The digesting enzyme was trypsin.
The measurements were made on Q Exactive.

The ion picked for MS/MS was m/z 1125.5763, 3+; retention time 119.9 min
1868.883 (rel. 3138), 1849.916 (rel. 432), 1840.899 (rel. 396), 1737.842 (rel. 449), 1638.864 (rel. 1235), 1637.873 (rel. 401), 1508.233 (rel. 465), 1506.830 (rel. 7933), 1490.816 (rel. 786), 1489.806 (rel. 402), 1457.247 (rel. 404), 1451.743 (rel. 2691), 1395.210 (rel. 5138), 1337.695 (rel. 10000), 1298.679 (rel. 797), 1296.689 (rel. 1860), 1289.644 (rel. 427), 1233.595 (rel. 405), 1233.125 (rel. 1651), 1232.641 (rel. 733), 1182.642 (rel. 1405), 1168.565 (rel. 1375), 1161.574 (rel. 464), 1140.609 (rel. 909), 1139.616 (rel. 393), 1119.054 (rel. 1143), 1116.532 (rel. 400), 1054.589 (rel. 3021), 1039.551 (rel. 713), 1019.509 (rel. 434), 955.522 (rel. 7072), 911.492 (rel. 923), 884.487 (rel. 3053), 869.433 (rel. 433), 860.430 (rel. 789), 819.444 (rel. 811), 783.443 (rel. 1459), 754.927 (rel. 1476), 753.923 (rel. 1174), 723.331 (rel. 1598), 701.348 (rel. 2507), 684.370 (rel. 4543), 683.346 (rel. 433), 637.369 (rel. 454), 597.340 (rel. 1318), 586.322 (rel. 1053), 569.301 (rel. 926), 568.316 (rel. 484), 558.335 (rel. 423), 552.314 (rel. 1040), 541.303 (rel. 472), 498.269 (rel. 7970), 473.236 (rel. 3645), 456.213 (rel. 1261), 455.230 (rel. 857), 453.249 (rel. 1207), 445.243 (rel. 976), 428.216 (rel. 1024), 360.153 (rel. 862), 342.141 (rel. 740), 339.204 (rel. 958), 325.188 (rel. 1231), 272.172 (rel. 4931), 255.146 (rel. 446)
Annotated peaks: none made
Proposed peptides: no confident match